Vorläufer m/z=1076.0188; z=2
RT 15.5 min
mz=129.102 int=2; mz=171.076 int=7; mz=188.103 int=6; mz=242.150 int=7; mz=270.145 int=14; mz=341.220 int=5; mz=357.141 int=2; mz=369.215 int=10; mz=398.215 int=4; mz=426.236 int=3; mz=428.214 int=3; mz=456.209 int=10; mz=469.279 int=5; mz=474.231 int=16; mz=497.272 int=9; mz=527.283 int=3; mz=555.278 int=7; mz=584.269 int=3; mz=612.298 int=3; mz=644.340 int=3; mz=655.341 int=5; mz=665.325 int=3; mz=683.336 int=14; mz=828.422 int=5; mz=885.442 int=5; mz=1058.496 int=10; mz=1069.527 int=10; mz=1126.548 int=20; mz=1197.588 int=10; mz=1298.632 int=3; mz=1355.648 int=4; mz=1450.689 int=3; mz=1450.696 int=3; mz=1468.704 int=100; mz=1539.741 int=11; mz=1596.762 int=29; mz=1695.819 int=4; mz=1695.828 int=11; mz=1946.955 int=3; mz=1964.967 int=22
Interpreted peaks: 474.23 y4; 644.34 y6; 828.42 y8; 885.44 y9; 1069.53 y11; 1126.55 y12; 1197.59 y13; 1298.63 y14; 1355.65 y15; 1468.70 y16; 1539.74 y17; 1596.76 y18; 1695.83 y19; 1964.97 y22; 357.14 b4; 456.21 b5; 555.28 b6; 612.30 b7; 683.34 b8; 1450.69 y16-H2O; 1946.96 y22-H2O; 665.33 b8-H2O; 428.21 a5; 527.28 a6; 655.34 a8; 171.08 internal P[Oxidation]G; 270.15 internal P[Oxidation]GV; 369.22 internal P[Oxidation]GVV; 426.24 internal P[Oxidation]GVVG; 497.27 internal P[Oxidation]GVVGA
Ranked matches: {"GEP[Oxidation]GVVGAP[Oxidation]GTAGPSGPSGLP[Oxidation]GER": "medium, 75%"}
Observed mass: 2150.023 Da

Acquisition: Proteolytic enzyme: trypsin.